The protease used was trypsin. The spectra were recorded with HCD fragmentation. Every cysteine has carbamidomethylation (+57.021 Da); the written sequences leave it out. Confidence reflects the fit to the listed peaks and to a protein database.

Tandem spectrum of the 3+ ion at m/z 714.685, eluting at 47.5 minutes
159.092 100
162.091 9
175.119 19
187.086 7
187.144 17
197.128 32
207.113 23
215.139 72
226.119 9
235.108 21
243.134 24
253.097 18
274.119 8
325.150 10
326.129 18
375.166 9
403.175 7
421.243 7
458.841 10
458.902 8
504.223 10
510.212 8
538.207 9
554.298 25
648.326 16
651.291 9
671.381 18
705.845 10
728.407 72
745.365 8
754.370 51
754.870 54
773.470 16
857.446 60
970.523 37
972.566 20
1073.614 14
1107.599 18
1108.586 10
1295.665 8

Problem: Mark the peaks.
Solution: 175.12 (y1) | 671.38 (y6) | 728.41 (y7) | 857.45 (y8) | 970.52 (y9) | 1107.60 (y10) | 554.30 (y10++) | 1295.67 (y12) | 648.33 (y12++) | 705.85 (y13++) | 754.37 (y14++) | 235.11 (b2) | 745.37 (y14-H2O++) | 403.18 (b3-H2O) | 504.22 (b4-H2O) | 207.11 (a2) | 187.14 (internal TL-CO) | 197.13 (internal TL-H2O) | 215.14 (internal TL) | 226.12 (internal PQ) | 243.13 (internal LE) | 274.12 (internal SW) | 326.13 (internal GMH) | 375.17 (internal SWT) | 538.21 (internal PN[Deamidated]GMH) | 651.29 (internal PN[Deamidated]GMHL) | 159.09 (immonium W) | 754.87 (y14++ iso1)

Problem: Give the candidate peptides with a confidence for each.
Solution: FSWTLPN[Deamidated]GMHLEGPQTLGR
Confidence: 99%

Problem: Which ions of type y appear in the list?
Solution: y1, y6, y7, y8, y9, y10, y12, y13 and y14.

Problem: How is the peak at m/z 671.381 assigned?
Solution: Assignment for m/z 671.381: y6, i.e. the last 6 residues (PQTLGR), charge 1+.